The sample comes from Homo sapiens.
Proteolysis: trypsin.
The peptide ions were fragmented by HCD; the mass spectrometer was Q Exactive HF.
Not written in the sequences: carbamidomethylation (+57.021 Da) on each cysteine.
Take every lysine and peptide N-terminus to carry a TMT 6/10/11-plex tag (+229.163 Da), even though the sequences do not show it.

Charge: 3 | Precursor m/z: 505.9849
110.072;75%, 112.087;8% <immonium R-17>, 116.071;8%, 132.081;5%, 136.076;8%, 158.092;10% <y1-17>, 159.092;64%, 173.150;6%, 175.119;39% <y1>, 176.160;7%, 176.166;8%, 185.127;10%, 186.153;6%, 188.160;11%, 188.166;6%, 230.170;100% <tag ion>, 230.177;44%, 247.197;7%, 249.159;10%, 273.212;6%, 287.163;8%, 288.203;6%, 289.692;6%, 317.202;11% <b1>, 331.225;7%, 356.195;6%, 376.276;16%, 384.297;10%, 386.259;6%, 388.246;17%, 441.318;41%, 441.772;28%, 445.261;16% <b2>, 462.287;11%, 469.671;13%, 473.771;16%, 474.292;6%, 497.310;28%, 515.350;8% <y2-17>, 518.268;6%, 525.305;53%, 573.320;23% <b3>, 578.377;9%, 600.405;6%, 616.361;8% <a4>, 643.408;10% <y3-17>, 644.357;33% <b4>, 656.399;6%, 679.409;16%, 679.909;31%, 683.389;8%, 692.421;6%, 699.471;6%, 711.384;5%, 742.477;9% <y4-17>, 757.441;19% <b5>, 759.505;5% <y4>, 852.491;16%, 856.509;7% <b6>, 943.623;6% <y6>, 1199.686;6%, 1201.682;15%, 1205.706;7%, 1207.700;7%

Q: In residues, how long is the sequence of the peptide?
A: 9 residues in total.

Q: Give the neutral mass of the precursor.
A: (m/z − 1.00728) × 3 = 1514.933 Da.

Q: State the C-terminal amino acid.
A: R (arginine).

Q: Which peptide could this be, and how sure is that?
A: SQQALVQKR [99%]